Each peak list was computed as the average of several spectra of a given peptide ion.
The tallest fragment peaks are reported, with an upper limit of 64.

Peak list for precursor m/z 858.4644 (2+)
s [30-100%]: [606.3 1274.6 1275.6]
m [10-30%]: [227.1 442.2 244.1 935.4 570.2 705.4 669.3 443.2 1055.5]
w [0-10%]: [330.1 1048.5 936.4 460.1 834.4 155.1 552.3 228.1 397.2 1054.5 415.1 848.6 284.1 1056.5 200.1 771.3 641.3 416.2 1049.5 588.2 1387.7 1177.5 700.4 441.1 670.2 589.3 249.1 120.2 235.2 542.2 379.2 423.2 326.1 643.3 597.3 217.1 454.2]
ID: LSQIPEITEVPQFSK
Probability correct: 0.99
Competing matches: none found
Modifications: none
Chemical formula: C78H126N18O25
Theoretical neutral mass: 1714.9142 Da
Explained intensity: 57%
Bond coverage: 8 of 14
Order taken from the database: L1-Q3, P11-K15
Fragment ions:
217.1 y2-NH3
442.2 b4
588.2 y5-H2O
606.3 y5
705.4 y6
834.4 y7
935.4 y8
936.4 y8 13C
1048.5 y9
1049.5 y9 13C
1177.5 y10
1274.6 y11
1275.6 y11 13C
1387.7 y12

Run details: The sample comes from Zea mays. Fragmentation method: HCD. Fragment tolerance: 0.5 m/z.